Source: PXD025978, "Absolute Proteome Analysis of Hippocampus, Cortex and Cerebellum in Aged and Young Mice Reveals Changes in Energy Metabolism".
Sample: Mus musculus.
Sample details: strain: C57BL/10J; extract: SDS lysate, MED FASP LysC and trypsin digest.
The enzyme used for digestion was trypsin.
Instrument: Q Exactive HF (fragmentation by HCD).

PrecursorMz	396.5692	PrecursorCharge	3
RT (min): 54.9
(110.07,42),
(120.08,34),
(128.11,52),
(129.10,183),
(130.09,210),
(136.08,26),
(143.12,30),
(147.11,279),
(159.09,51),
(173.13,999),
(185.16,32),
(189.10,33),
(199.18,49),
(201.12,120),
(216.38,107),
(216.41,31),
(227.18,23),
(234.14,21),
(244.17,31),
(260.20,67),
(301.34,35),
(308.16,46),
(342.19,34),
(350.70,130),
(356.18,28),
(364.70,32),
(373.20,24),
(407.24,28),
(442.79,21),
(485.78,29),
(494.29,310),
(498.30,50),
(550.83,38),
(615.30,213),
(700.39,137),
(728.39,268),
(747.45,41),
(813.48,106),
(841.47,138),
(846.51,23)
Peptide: SLCLRQNLIK, 99%
PTMs: none | Monoisotopic mass: 1186.6856 Da | Mass error: +0.1 ppm | Bond coverage: 6 of 9 | Species: Mus musculus | Observed mass: 1186.686 Da | Residues the ladder does not order: L4-Q6, N7-L8
Labelled peaks: 129.10: y1-18; 130.09: y1-17; 147.11: y1; 173.13: a2; 199.18: internal LI-28; 201.12: b2; 227.18: internal LI; 244.17: y4^2; 260.20: y2; 342.19: b6-18^2; 373.20: internal CLR; 442.79: y7^2; 485.78: y8-17^2; 494.29: y8^2; 550.83: y9^2